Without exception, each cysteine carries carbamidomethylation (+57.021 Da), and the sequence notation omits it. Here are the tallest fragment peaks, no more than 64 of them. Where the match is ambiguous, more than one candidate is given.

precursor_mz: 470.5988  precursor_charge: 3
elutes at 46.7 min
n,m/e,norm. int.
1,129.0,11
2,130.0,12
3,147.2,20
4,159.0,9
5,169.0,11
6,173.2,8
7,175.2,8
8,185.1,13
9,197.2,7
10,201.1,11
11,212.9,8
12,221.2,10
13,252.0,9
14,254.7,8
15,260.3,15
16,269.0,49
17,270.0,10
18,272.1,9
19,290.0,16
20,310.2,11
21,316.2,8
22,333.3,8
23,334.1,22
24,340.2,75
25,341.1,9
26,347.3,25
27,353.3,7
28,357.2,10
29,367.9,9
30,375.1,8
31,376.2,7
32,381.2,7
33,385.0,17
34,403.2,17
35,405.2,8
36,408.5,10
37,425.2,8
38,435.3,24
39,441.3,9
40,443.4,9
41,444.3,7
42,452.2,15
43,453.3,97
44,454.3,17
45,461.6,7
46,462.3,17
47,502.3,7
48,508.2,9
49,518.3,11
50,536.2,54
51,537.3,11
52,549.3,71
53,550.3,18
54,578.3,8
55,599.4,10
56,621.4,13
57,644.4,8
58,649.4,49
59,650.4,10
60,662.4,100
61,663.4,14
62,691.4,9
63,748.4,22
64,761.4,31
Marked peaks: y1 +K (147.2), y2 +L (260.3), y3 +S (347.3), y4 +D (462.3), y5 +S (549.3), y6 +L (662.4), y7 +V (761.4), y7++ (381.2), b2 +MH (269.0), b3 +A (340.2), b5 +PV (536.2), b6 +L (649.4), b7 +V (748.4), b6-H2O++ (316.2), a5 (508.2), b5 13C (537.3), y5 13C (550.3), b6 13C (650.4), y6 13C (663.4)
Proposed sequence: MHAPVLVLSDSLK [0.99]
Molecular formula: C63H108N16O18S | Calculated mass: 1408.7748 Da | Intensity explained: 52% | Bonds covered: 10 of 12 | Precursor neutral mass: 1408.775 Da | Residues whose order the peaks leave open: M1-H2, P4-V5

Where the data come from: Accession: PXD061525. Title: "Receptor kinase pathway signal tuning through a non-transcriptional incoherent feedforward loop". The sample material stems from Arabidopsis thaliana. Cleaved with trypsin. The mass spectrometer used for acquisition was Orbitrap Fusion. Expect fragment mass errors of up to 0.5 m/z.